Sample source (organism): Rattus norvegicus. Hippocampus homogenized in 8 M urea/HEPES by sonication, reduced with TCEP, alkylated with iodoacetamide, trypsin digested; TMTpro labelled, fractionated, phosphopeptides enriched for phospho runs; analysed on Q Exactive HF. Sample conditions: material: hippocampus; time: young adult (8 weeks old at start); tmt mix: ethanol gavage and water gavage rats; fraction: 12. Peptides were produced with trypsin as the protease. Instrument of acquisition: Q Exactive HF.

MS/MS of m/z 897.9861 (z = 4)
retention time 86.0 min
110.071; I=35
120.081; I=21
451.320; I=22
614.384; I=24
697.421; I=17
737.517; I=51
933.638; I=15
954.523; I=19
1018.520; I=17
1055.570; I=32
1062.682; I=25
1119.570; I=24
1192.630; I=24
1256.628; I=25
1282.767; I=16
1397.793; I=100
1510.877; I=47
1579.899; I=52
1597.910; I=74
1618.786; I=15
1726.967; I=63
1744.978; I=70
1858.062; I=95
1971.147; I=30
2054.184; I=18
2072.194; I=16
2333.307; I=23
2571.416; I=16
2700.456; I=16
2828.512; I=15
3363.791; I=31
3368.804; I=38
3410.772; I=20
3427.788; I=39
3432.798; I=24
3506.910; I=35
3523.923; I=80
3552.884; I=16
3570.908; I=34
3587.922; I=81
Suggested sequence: [TMTpro]-K[TMTpro]PVEGYDISFLITNFHTEQM[Oxidation]YK[TMTpro] (0.99)
Mods: a TMTpro tag on the N-terminus, a TMTpro tag on K1, oxidation on M20 and a TMTpro tag on K22
Elemental formula: C147[13C]21H257N31[15N]6O46S
Calculated mass: 3587.9156 Da
Matched intensity: 72%
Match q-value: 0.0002
Source protein: Actin-related protein 2/3 complex subunit 4 (Arpc4, A0ABK0LGG8)
Organism: Rattus norvegicus
Stretches of unproven order: P2-V3, G5-Y6, N14-F15
Explained peaks:
ion	m/z
y1	451.32
y2	614.38
y5	1018.52
y6	1119.57
y7	1256.63
y10	1618.79
b1	737.52
b3	933.64
b4	1062.68
b6	1282.77
b7	1397.79
b8	1510.88
b9	1597.91
b10	1744.98
b11	1858.06
b12	1971.15
b13	2072.19
b15	2333.31
b17	2571.42
b18	2700.46
b19	2828.51
y3-CH4SO	697.42
y5-CH4SO	954.52
y6-CH4SO	1055.57
y7-CH4SO	1192.63
b9-H2O	1579.90
b10-H2O	1726.97
b13-H2O	2054.18
immonium H	110.07
immonium F	120.08